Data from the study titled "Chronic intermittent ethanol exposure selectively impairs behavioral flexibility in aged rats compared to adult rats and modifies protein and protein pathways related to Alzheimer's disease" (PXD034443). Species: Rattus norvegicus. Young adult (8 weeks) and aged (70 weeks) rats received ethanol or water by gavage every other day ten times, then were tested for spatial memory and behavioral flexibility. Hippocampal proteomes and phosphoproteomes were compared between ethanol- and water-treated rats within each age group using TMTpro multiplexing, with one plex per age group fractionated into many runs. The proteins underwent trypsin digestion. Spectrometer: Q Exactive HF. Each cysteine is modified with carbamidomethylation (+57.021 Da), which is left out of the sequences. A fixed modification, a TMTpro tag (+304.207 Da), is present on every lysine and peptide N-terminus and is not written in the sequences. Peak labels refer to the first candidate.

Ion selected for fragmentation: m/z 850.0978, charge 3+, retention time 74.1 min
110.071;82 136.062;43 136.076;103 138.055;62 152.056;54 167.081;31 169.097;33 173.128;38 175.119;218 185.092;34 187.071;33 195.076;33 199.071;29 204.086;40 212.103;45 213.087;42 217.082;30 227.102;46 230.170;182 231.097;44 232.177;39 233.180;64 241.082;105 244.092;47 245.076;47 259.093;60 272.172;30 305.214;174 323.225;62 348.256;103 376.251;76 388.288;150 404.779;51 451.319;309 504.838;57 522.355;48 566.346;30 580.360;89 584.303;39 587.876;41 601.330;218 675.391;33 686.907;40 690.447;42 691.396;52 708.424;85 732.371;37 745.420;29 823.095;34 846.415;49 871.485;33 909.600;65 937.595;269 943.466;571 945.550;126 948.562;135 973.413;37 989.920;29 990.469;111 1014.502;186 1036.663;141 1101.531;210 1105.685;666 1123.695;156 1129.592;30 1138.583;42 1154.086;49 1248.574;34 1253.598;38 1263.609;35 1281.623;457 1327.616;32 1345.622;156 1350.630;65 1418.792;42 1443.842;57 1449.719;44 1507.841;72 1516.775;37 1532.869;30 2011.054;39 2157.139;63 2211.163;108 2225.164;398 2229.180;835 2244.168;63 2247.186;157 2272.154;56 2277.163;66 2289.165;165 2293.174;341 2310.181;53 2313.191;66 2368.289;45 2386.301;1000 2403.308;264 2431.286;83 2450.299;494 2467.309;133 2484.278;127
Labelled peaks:
y(1) +R 175.119
y(5) 601.330
y(6) +M 732.371
y(7) +N 846.415
y(8) +P 943.466
y(9) +A 1014.502
y(10) +S 1101.531
y(11) +M[+15.9949] 1248.574
y(12) +P 1345.622
b(1) +A 376.251
b(2)^2+ +K 404.779
b(3) +E 937.595
b(4) +V 1036.663
y(5)-NH3 584.303
y(12)-CH4SO 1281.623
y(12)-H2O 1327.616
b(5)-H3PO4 1105.685
b(7)-H3PO4^2+ 675.391
b(8)-H2O 1516.775
b(9)-H3PO4 1507.841
b(16)-CH4SO 2310.181
a(1) 348.256
a(3) 909.600
tag ion 305.214
Possible sequences:
1. AKEVS[+79.9663]PM[+15.9949]SAPNMPSIER 0.99
Monoisotopic mass: 2547.2723 Da
Precursor error: -0.3 ppm
Explained intensity: 33%
Bonds covered: 13 of 16
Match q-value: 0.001
Observed mass: 2547.272 Da